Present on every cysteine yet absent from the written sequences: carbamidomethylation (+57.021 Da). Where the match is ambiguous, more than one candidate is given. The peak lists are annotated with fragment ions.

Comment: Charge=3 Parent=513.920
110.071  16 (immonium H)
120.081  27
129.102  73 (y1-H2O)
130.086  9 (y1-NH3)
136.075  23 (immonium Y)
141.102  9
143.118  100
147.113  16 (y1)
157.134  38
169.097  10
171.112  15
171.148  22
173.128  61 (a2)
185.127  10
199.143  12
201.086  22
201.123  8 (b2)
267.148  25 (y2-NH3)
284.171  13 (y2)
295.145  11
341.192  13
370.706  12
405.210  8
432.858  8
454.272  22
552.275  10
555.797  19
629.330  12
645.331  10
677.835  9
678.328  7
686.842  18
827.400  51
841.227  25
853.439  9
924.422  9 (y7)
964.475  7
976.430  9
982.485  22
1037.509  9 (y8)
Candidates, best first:
1. SISSQIENAYYHK (90%)
Mods: none
Theoretical neutral mass: 1538.7365 Da
Matched intensity: 33%
Backbone bonds with an ion: 5 of 12
Organism: Flavobacterium johnsoniae
Observed mass: 1538.738 Da
Residues the ladder does not order: S1-I2, S3-Q5, E7-Y11

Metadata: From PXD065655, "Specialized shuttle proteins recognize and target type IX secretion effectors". The sample derives from Flavobacterium johnsoniae. The sample: strain: CJ1827 (streptomycin-resistant derivative of ATCC 17061); material: cell lysate; medium: Casitone Yeast Extract (CYE); extract: anti-GFP co-immunoprecipitation after DSSO cross-linking. The enzyme used for digestion was trypsin. Mass spectrometer used: Q Exactive Plus. Multiply charged fragments may be listed at their singly charged m/z, since the data were charge-deconvoluted.